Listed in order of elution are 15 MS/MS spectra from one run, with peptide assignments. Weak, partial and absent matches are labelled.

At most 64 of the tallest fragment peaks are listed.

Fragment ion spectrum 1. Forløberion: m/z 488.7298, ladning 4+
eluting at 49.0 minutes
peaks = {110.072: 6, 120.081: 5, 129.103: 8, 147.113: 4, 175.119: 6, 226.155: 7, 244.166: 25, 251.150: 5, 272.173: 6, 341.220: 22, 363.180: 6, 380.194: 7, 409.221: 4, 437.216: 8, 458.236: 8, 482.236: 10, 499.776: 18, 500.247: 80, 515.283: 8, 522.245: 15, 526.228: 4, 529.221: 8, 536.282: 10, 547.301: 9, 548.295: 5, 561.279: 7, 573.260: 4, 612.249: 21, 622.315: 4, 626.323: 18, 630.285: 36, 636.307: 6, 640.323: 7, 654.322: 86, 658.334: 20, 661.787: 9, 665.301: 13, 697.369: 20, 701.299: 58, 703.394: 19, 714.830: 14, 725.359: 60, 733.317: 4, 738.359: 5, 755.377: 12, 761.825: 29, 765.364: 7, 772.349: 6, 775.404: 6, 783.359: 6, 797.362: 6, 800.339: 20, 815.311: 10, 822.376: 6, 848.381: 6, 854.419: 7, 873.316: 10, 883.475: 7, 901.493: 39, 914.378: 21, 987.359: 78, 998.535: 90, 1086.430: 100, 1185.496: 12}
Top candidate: SGELHVNGDC(cam)RPN(deam)GDVPK, probability 80% / SGELHVN(deam)GDC(cam)RPNGDVPK, probability 5% / something unlisted, probability 15%
These differ only in where the modification sits.
Fragment matches for the leading candidate: 110.072: imm. H, 129.103: y1-H2O, 147.113: y1, 226.155: y2-H2O, 244.166: y2, 515.283: y5, 522.245: y9 2+, 665.301: y12 2+, 714.830: y13 2+, 783.359: y14 2+, 883.475: y8

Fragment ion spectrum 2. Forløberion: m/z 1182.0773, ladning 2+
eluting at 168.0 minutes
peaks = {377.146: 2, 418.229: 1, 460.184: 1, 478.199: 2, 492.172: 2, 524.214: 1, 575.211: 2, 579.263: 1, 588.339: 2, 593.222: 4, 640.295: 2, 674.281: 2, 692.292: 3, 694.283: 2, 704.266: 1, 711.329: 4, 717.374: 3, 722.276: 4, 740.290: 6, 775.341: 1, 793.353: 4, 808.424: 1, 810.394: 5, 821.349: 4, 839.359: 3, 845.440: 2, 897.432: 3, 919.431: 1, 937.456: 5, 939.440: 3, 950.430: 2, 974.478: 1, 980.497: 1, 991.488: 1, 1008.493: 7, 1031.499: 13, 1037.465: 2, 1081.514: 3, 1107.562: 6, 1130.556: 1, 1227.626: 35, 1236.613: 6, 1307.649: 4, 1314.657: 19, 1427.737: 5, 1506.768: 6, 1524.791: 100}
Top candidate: FTGW(diox)TDVPLSPVGEQEAVEAAK, probability 85% / something unlisted, probability 15%
Molecular formula: C105H159N25O37 | Theoretical neutral mass: 2362.1329 Da | Stretches of unproven order: F1-W4, T5-D6, A17-V18, E19-K22
Fragment matches: 377.146: internal-TGW(diox), 418.229: y4, 492.172: internal-GW(diox)TD, 524.214: b4, 588.339: y6, 640.295: internal-PVGEQE, 717.374: y7, 722.276: b6-H2O, 740.290: b6, 821.349: b7-H2O, 839.359: b7, 845.440: y8, 974.478: y9, 1031.499: y10, 1130.556: y11, 1227.626: y12, 1314.657: y13, 1427.737: y14, 1506.768: y15-H2O, 1524.791: y15

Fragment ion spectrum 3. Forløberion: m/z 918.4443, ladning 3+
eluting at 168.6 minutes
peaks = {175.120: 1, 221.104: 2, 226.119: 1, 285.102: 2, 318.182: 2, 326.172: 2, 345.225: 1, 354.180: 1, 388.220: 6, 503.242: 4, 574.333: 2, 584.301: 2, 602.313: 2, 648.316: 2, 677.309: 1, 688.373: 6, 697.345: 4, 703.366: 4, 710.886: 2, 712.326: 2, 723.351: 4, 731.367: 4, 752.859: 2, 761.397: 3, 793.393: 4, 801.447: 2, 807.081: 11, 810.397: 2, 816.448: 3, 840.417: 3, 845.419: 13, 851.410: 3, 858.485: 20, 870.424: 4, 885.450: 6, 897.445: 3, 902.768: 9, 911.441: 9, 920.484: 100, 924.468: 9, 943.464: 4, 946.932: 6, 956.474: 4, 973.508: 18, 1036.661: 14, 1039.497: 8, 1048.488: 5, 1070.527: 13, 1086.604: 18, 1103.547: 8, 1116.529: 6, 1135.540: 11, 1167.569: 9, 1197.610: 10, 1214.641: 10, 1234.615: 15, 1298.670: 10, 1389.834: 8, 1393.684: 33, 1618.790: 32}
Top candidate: M(ox)HPVEIFYTPQPEKDYLEAC(cam)IR isolated at M+1, probability 98%
Molecular formula: C124H186N30O37S2 | Theoretical neutral mass: 2751.3037 Da | Stretches of unproven order: M1-H2, P3-I6, Y8-T9, P10-Q11, P12-E13, E18-I21
Fragment matches: 175.120: y1, 221.104: b2-CH4SO, 285.102: b2, 326.172: internal-PVE, 584.301: y9 2+, 648.316: y5, 697.345: y11 2+, 723.351: b6, 752.859: y12-NH3 2+, 761.397: y6, 851.410: y14-H2O 2+, 870.424: b7, 924.468: y7, 1039.497: y8, 1070.527: b9-CH4SO, 1116.529: b9-H2O, 1234.615: y20 2+, 1393.684: y11, 1618.790: y13

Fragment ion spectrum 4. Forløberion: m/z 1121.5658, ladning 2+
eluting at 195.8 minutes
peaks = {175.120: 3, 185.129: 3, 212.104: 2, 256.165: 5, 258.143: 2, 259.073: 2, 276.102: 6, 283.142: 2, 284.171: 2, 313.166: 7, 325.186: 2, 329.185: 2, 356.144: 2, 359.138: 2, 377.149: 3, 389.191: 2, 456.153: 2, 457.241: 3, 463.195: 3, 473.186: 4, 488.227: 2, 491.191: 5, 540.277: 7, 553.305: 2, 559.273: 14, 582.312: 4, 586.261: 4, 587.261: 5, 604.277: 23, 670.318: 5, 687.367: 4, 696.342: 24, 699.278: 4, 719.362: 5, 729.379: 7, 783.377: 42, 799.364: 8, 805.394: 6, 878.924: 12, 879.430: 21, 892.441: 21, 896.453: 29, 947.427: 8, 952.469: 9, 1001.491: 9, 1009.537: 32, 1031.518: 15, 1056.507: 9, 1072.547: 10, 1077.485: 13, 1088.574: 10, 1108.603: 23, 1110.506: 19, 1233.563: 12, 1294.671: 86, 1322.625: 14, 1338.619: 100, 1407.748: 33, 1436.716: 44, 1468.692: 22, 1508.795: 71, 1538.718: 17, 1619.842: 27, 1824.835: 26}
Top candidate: M(ox)QTDLQTLGEVLLSHSSTHK isolated at M+1, probability 95%
Molecular formula: C94H157N27O34S | Theoretical neutral mass: 2240.1107 Da | Stretches of unproven order: M1-Q2, D4-Q6, G9-E10, S16-T18, H19-K20
Fragment matches: 212.104: b2-CH4SO, 259.073: b2-NH3, 276.102: b2, 284.171: y2, 359.138: b3-H2O, 377.149: b3, 559.273: y5, 696.342: y6, 783.377: y7, 879.430: y8-NH3, 896.453: y8, 1009.537: y9, 1108.603: y10, 1294.671: y12, 1407.748: y13, 1508.795: y14, 1619.842: y15-NH3

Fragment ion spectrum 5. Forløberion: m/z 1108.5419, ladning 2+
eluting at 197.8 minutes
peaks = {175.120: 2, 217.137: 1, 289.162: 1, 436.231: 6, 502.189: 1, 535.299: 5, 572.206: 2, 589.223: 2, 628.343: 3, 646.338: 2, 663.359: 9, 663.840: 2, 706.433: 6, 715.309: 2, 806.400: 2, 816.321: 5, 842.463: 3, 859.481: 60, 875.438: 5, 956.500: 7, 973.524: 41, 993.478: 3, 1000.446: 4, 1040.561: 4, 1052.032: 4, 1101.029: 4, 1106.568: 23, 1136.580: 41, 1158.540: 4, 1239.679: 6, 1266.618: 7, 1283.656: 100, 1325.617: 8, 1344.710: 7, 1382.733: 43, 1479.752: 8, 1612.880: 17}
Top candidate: IMSSGNNEVFYNPVQVFNR isolated at M+1, probability 98%
Molecular formula: C98H147N27O30S | Theoretical neutral mass: 2214.0528 Da | Stretches of unproven order: I1-E8, P13-V14
Fragment matches: 175.120: y1, 217.137: a2, 289.162: y2, 436.231: y3, 535.299: y4, 646.338: y5-NH3, 663.359: y5, 816.321: b8-NH3, 859.481: y7, 956.500: y8-NH3, 973.524: y8, 1136.580: y9, 1266.618: y10-NH3, 1283.656: y10, 1382.733: y11

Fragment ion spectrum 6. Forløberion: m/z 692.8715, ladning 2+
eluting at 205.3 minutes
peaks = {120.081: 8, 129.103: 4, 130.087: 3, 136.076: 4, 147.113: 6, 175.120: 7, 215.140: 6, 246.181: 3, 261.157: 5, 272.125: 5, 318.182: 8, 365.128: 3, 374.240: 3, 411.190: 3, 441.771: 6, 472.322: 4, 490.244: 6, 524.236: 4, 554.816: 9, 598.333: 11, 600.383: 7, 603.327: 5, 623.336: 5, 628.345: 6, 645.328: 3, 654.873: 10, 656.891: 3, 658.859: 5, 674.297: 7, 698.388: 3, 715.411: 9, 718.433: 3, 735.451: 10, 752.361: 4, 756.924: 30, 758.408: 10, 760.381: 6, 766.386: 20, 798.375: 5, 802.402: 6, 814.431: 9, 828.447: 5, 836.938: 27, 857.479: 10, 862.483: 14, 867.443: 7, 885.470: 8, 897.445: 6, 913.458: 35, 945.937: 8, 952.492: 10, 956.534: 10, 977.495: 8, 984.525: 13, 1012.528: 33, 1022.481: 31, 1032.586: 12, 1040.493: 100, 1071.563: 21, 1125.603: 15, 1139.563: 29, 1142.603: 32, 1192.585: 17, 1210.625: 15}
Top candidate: ELADVVLYDVVK and a sodium ion in place of a proton (+21.982 Da), position not fixed by the fragments, probability 90%
Fragment matches: 129.103: y1-H2O, 130.087: y1-NH3, 136.076: imm. Y, 147.113: y1, 215.140: a2, 246.181: y2, 411.190: b4-H2O, 628.345: y11 2+, 645.328: y5, 758.408: y6, 857.479: y7, 885.470: b8-H2O, 956.534: y8, 1022.481: b9-H2O, 1040.493: b9, 1071.563: y9, 1139.563: b10, 1142.603: y10

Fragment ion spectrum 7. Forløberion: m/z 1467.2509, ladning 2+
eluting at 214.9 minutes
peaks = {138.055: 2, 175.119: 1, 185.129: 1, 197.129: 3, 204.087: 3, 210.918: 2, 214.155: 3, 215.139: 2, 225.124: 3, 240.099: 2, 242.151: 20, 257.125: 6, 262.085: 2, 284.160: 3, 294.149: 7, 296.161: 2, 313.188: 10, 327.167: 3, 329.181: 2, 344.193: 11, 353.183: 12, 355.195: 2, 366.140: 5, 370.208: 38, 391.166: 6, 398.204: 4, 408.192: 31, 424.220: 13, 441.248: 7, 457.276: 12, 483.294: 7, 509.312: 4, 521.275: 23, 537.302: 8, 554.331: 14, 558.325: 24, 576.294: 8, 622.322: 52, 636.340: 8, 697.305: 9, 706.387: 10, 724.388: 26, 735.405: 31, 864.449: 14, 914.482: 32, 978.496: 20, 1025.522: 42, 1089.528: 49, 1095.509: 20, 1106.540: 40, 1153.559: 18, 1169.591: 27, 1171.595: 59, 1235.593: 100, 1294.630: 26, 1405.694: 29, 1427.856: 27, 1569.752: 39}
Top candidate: LQQLASTLTENVNNAVEQNELTLNM(ox)K isolated at M+2, probability 90% / LQQLASTLTENVNN(deam)AVEQNELTLNM(ox)K isolated at M+1, probability 5%
Either deamidation, or the instrument picked a heavier isotope.
Molecular formula: C122H207N35O46S | Theoretical neutral mass: 2930.4655 Da | Stretches of unproven order: L1-Q2, S6-N14, A15-V16, M25-K26
Fragment matches for the leading candidate: 185.129: internal-LA, 197.129: internal-TL-H2O, 214.155: a2, 215.139: internal-TL, 225.124: b2-NH3, 242.151: b2, 257.125: internal-QQ, 262.085: internal-NM(ox), 294.149: y2, 313.188: internal-QLA, 329.181: internal-TLN, 344.193: y3-CH4SO, 353.183: b3-NH3, 370.208: b3, 391.166: y3-NH3, 408.192: y3, 441.248: internal-QQLA, 457.276: y4-CH4SO, 483.294: b4, 521.275: y4, 537.302: b5-NH3, 554.331: b5, 558.325: y5-CH4SO, 622.322: y5, 735.405: y6, 864.449: y7, 978.496: y8, 1089.528: y9-NH3, 1106.540: y9, 1171.595: y10-CH4SO, 1235.593: y10, 1405.694: y12

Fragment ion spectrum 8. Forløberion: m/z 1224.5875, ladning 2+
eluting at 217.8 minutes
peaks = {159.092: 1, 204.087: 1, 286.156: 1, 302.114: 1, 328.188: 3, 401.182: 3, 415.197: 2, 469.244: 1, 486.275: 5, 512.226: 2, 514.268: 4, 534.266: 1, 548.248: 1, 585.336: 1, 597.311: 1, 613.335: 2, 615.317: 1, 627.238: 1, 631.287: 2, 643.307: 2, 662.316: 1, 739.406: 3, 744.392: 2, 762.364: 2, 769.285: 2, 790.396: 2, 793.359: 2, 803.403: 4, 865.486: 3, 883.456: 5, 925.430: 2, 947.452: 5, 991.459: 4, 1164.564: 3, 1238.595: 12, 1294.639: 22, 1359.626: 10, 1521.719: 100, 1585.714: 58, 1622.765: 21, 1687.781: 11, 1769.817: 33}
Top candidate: VLDWVFTPEGPEEGSPEALAM(ox)R isolated at M+2, probability 90%
Molecular formula: C109H164N26O36S | Theoretical neutral mass: 2445.1522 Da | Stretches of unproven order: V1-D3, F6-T7, P8-E9, G10-E13, G14-S15, P16-R22
Fragment matches: 159.092: imm. W, 328.188: b3, 401.182: internal-DWV, 415.197: internal-LDW, 514.268: b4, 548.248: internal-DWVF, 585.336: a5, 613.335: b5, 739.406: y7-CH4SO, 793.359: y15 2+, 803.403: y7, 947.452: y9, 1238.595: y12-CH4SO, 1359.626: y13, 1521.719: y15-CH4SO, 1585.714: y15, 1622.765: y16-CH4SO

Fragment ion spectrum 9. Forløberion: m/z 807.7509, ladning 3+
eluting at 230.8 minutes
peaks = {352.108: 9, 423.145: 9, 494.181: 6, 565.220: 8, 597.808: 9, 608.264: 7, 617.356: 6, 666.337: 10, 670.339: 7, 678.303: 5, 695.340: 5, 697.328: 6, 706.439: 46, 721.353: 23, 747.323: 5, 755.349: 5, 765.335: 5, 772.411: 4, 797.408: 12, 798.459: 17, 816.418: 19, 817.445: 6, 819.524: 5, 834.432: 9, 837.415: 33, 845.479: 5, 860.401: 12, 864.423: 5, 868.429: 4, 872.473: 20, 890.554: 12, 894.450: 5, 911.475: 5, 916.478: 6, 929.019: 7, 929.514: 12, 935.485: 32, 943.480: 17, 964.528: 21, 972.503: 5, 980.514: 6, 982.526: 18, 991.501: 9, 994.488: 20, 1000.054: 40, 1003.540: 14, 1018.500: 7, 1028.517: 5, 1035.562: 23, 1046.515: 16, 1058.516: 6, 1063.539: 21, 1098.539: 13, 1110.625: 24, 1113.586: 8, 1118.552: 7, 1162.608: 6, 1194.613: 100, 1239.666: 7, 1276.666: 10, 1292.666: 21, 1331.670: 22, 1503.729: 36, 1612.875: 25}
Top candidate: C(pyrocam)AHAAALSLIVHPDHLDSLIER, probability 70% / something unlisted, probability 30%
Fragment matches: 352.108: b3, 423.145: b4, 494.181: b5, 565.220: b6, 597.808: y10 2+, 617.356: y5, 666.337: y11 2+, 678.303: b7, 747.323: b8-H2O, 765.335: b8, 772.411: y13 2+, 845.479: y7, 860.401: b9-H2O, 872.473: y15 2+, 929.019: y16 2+, 929.514: y16 2+ M+1, 964.528: y17 2+, 982.526: y8, 991.501: b10, 1000.054: y18 2+, 1035.562: y19 2+, 1194.613: y10, 1331.670: y11

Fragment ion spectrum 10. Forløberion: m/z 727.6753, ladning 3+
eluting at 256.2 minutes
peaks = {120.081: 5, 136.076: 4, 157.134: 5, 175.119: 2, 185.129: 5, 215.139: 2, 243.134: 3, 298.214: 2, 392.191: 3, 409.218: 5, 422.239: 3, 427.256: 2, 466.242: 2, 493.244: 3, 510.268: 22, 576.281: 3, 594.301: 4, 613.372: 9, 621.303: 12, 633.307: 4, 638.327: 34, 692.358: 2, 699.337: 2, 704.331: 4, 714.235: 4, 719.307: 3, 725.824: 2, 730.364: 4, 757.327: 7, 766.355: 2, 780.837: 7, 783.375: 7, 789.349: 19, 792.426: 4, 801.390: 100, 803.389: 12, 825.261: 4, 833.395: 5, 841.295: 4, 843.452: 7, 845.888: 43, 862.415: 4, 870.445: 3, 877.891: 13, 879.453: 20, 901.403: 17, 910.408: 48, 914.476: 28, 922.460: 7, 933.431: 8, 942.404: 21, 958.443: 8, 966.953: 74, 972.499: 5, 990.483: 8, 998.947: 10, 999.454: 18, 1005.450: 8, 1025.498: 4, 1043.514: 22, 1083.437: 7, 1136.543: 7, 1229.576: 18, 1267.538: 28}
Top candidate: ALLELQM(ox)DGEEIYQTFSR, carrying a sodium ion in place of a proton (+21.982 Da) at an undetermined site, probability 90%
Fragment matches: 120.081: imm. F, 136.076: imm. Y, 157.134: a2, 175.119: y1, 185.129: b2, 215.139: internal-LE-CO, 243.134: internal-LE, 298.214: b3, 392.191: y3-NH3, 409.218: y3, 427.256: b4, 493.244: y4-NH3, 510.268: y4, 621.303: y5-NH3, 638.327: y5, 757.327: y12 2+, 783.375: y6-H2O, 801.390: y6, 845.888: y14-CH4SO 2+, 877.891: y14 2+, 910.408: y15-CH4SO 2+, 914.476: y7, 942.404: y15 2+, 966.953: y16-CH4SO 2+, 998.947: y16 2+, 999.454: y16 2+ M+1, 1025.498: y8-H2O, 1043.514: y8, 1229.576: y10, 1267.538: b11

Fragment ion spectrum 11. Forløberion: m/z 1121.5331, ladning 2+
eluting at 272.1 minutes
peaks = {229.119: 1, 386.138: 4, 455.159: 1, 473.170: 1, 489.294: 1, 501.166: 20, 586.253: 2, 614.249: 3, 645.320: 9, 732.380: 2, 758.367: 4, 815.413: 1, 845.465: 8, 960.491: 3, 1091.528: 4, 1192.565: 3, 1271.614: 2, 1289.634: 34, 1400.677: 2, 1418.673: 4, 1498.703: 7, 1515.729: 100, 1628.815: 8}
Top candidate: C(pyrocam)ELDLLPEPTMDLNEWKR, probability 70% / something unlisted, probability 30%
Fragment matches: 229.119: internal-LD, 386.138: b3, 473.170: a4, 489.294: y3, 501.166: b4, 586.253: a5, 614.249: b5, 645.320: y10 2+, 732.380: y5, 758.367: y12 2+, 845.465: y6, 960.491: y7, 1091.528: y8, 1271.614: y10-H2O, 1289.634: y10, 1400.677: y11-H2O, 1418.673: y11, 1498.703: y12-NH3, 1515.729: y12, 1628.815: y13

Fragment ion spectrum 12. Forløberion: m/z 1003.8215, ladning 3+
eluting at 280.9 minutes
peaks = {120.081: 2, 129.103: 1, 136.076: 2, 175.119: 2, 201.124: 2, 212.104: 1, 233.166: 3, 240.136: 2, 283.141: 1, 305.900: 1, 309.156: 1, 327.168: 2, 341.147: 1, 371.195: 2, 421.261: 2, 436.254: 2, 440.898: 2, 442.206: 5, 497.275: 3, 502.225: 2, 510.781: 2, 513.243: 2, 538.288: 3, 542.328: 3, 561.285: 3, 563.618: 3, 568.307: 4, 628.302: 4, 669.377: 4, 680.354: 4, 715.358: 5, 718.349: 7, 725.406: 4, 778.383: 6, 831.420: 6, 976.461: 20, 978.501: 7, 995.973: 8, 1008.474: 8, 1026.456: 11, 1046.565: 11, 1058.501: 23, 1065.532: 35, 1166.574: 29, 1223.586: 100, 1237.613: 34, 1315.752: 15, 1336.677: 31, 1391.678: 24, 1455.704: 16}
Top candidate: FLGQGSAYYAPAASAVAM(ox)ATSFLNDEK(cam)R, probability 35% / something unlisted, probability 65%
Fragment matches: 120.081: imm. F, 136.076: imm. Y, 175.119: y1, 233.166: a2, 240.136: internal-APA, 327.168: internal-PAAS, 497.275: internal-PAASAV, 718.349: y5, 831.420: y6, 976.461: y18 2+, 978.501: y7, 1058.501: b10, 1065.532: y8, 1166.574: y9, 1237.613: y10, 1455.704: b15

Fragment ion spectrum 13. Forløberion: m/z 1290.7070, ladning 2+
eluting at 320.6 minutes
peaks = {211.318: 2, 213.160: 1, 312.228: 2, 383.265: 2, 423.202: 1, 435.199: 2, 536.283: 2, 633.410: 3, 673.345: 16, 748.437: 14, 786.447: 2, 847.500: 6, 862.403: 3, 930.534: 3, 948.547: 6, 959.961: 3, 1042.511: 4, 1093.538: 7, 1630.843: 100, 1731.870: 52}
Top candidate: LVVIAHDVTPVELVC(cam)FIPQLC(cam)R isolated at M+2, probability 90%
Molecular formula: C117H192N30O31S2 | Theoretical neutral mass: 2577.3811 Da | Stretches of unproven order: L1-V2, I4-H6, P10-V14, C15-I17, P18-R22
Fragment matches: 213.160: b2, 312.228: b3, 383.265: internal-VVIA, 633.410: b6, 673.345: y5, 748.437: b7, 847.500: b8, 930.534: b9-H2O, 948.547: b9, 1093.538: y8, 1630.843: y13, 1731.870: y14

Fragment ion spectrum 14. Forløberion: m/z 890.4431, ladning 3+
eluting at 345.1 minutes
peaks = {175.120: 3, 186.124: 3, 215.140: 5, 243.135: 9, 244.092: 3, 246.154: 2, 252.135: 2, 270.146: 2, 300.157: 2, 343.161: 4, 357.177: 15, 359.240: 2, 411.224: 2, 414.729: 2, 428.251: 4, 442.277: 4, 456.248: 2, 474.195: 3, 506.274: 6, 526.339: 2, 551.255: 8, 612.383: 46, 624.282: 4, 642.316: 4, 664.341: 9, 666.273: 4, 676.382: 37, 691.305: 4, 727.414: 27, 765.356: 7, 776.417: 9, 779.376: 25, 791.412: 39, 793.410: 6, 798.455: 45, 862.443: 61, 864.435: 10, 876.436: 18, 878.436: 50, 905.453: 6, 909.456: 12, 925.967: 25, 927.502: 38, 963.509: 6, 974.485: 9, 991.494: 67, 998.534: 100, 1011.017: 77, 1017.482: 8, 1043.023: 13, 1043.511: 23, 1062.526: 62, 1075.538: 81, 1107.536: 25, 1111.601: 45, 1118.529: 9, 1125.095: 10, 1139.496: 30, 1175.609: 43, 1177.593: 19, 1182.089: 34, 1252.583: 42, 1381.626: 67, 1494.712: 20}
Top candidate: IENVEGLVNFDEILAEADGIM(ox)IAR with a sodium ion in place of a proton (+21.982 Da) (unlocalised), probability 90%
Fragment matches: 175.120: y1, 215.140: a2, 243.135: b2, 244.092: internal-ADG, 246.154: y2, 300.157: internal-EGL, 343.161: internal-ENV, 357.177: b3, 359.240: y3, 428.251: a4, 442.277: y4-CH4SO, 456.248: b4, 506.274: y4, 612.383: y6-CH4SO, 642.316: b6, 676.382: y6, 727.414: y7-CH4SO, 791.412: y7, 862.443: y8, 991.494: y9, 998.534: y10-CH4SO, 1011.017: y19-CH4SO 2+, 1043.023: y19 2+, 1062.526: y10, 1075.538: y20-CH4SO 2+, 1107.536: y20 2+, 1175.609: y11, 1252.583: b11, 1381.626: b12, 1494.712: b13

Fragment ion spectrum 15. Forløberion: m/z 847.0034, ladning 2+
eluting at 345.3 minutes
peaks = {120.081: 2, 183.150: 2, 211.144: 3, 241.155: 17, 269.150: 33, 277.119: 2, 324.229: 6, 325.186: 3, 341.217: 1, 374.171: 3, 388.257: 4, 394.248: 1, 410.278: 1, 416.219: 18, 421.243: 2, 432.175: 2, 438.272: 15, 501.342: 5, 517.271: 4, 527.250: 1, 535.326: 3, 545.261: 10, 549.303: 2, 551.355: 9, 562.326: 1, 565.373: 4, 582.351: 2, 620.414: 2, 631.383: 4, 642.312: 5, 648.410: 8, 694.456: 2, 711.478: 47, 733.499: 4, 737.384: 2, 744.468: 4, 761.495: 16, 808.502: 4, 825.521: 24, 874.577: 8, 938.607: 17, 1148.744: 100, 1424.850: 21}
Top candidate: (+26)-LEFEPLLNPLLLQK, probability 85% / something unlisted, probability 15%
Theoretical neutral mass: 1691.9862 Da | Stretches of unproven order: L1-E2, P9-L10, L12-K14
Fragment matches: 120.081: imm. F, 183.150: internal-PL-CO, 211.144: internal-PL, 241.155: a2, 269.150: b2, 277.119: internal-EF, 324.229: internal-PLL, 325.186: internal-LNP, 341.217: internal-LLN, 374.171: internal-FEP, 388.257: y3, 416.219: b3, 438.272: internal-PLLN, 501.342: y4, 517.271: a4, 527.250: b4-H2O, 535.326: internal-PLLNP, 545.261: b4, 565.373: internal-PLLLQ, 642.312: b5, 648.410: internal-PLLNPL, 694.456: y6-NH3, 711.478: y6, 737.384: b6-H2O, 808.502: y7-NH3, 825.521: y7, 938.607: y8, 1148.744: y10, 1424.850: y12

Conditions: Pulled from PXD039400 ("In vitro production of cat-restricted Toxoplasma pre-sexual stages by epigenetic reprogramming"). The study's record names Homo sapiens and Toxoplasma gondii RH. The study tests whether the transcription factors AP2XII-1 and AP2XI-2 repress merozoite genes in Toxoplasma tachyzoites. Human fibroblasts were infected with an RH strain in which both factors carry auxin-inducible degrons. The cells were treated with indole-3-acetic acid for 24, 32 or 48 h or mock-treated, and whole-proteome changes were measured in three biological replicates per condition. Recorded for this sample: strain: RH AP2XII-1 mAID / AP2XI-2 mAID; material: infected human foreskin fibroblast cells; genotype: AP2XII-1 and AP2XI-2 conditional double knockdown (auxin-inducible degron); treatment: indole-3-acetic acid (AP2 depletion); time: 48 h; medium: DMEM with 10% fetal bovine serum. Cleaved with trypsin. Measurements were performed with Q Exactive HF as the instrument.